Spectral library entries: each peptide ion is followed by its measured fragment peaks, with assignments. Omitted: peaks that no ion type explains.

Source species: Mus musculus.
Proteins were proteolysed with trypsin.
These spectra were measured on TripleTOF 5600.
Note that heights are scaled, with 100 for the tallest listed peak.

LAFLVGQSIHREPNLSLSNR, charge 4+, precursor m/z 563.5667
- 110.074/20.3 immonium H
- 120.082/100.0 immonium F
- 157.138/30.2 a2
- 158.093/10.9 y1-NH3
- 175.121/27.1 y1
- 185.131/16.4 b2
- 185.164/10.9 internal LV-CO
- 213.161/9.9 internal LV
- 219.113/23.5 internal AF
- 261.161/25.8 internal FL
- 272.138/11.2 y2-NH3
- 273.123/17.6 internal GQS
- 332.199/21.7 b3
- 376.197/17.6 y3
- 423.212/13.7 internal HRE
- 489.281/15.4 y4
- 576.315/32.4 y5
- 689.385/20.4 y6
- 753.409/12.2 y13-NH3 2+
- 882.488/19.1 y8-H2O
- 900.488/50.0 y8
- 903.986/26.0 y16 2+
- 1168.631/10.9 y10-NH3
- 1185.655/28.7 y10
- 1305.679/17.1 y11-NH3
- 1322.702/24.5 y11
- 1435.773/21.8 y12
- 1522.825/32.7 y13
- 1650.873/23.3 y14
- 1689.878/35.5 y15-H2O
- 1707.906/60.8 y15
Chance of being right: 0.99

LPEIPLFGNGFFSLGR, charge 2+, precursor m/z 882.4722
- 175.118/6.1 y1
- 183.152/11.8 a2
- 199.108/8.4 internal PE-CO
- 201.124/7.0 internal SL
- 211.145/19.1 b2
- 227.102/34.4 internal PE
- 243.133/11.9 internal EI
- 312.197/11.6 a3
- 340.181/50.6 b3
- 453.271/12.8 b4
- 656.352/9.6 y12 2+
- 726.382/5.8 y6
- 783.415/11.6 y7
- 897.465/8.1 y8
- 954.486/9.3 y9
- 1084.501/6.9 y10-NH3
- 1101.559/11.5 y10
- 1293.656/18.5 y12-H2O
- 1311.675/100.0 y12
- 1424.761/7.3 y13
Chance of being right: 0.99

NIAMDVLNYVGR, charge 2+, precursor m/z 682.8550
- 136.074/22.8 immonium Y
- 175.118/29.3 y1
- 200.138/100.0 a2
- 228.130/62.7 b2
- 299.170/34.7 b3
- 318.114/18.9 internal AMD
- 391.198/19.9 internal LNY
- 494.276/18.9 y4
- 591.292/15.6 y5-NH3
- 608.313/47.1 y5
- 721.400/28.2 y6
- 820.457/60.0 y7
- 935.504/28.2 y8
- 1066.541/56.4 y9
- 1137.579/59.5 y10
Chance of being right: 0.99